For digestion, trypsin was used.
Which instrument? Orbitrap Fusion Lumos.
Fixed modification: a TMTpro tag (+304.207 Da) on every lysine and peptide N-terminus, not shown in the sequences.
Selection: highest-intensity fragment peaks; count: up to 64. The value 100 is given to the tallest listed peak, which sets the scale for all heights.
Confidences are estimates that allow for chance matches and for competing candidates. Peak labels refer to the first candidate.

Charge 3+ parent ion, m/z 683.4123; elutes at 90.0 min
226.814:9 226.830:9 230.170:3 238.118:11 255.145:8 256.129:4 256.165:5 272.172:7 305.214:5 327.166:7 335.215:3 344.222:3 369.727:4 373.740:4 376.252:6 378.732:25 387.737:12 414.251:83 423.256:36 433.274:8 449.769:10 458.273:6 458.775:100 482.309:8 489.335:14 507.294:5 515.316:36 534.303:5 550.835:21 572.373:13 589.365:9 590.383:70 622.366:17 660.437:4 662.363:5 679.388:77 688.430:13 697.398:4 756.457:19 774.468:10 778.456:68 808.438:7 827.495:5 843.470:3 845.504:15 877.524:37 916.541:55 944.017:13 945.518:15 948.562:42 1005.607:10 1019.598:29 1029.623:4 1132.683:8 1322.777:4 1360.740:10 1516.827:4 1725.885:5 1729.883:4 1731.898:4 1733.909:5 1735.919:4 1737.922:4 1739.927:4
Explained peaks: 238.118 [int AS(-h2o)P] | 255.145 [y2-NH3] | 256.129 [int PSA] | 256.165 [int AAL] | 272.172 [y2] | 305.214 [intact tag] | 327.166 [int PSAA] | 376.252 [b1] | 482.309 [y4] | 489.335 [b2] | 534.303 [y5-NH3] | 572.373 [b3-H2O] | 590.383 [b3] | 622.366 [y6] | 662.363 [y7-NH3] | 679.388 [y7] | 756.457 [b5-H2O] | 774.468 [b5] | 778.456 [y8] | 827.495 [b6-H2O] | 845.504 [b6] | 877.524 [y9] | 916.541 [b7] | 948.562 [y10] | 1019.598 [y11] | 1029.623 [b8] | 1132.683 [y12]
Candidate: ALTPSAALAAVVGAS(-h2o)PLPR, probability 90%
Elemental formula: C87[13C]7H159N23[15N]2O25
Error: +1.8 ppm
Bonds covered: 14 of 18
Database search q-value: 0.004
Residues whose order the peaks leave open: P4-S5, A14-S15, P16-L17, P18-R19